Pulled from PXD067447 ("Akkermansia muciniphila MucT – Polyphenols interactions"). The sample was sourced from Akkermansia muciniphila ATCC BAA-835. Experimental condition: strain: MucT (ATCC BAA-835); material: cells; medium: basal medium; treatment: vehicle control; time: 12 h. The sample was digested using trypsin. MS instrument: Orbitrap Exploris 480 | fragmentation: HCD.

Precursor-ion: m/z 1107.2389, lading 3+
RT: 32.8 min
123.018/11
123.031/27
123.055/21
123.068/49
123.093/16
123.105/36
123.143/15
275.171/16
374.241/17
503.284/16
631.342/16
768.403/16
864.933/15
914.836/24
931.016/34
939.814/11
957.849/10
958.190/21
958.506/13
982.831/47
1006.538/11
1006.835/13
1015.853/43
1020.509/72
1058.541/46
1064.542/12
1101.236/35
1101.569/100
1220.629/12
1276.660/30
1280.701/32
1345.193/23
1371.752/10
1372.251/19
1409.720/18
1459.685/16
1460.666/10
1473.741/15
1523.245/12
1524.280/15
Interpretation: STMEEPTEGLRVELRPVDSGLAALHQEVQK
Posterior probability: 0.90
Other possibilities: -
Elemental formula: C141H235N41O49S; Share of listed intensity explained: 51%; Protein: Uncharacterized protein (Amuc_1704, B2UMG6); Location: 103-132; Measured neutral mass: 3318.695 Da; Order taken from the database: S1-E5, P6-E13, L14-R15, P16-D18, S19-L24, Q29-K30
Interpreted peaks: 275.171 y2 | 374.241 y3 | 503.284 y4 | 631.342 y5 | 768.403 y6 | 864.933 b15++ | 931.016 y17++ | 1006.538 y9-NH3 | 1020.509 b18++ | 1101.236 precursor-H2O+++ | 1101.569 precursor-NH3+++ | 1276.660 b24++ | 1280.701 y12 | 1345.193 b25++ | 1371.752 y25++ | 1372.251 y25++ 13C | 1459.685 b13 | 1473.741 b27++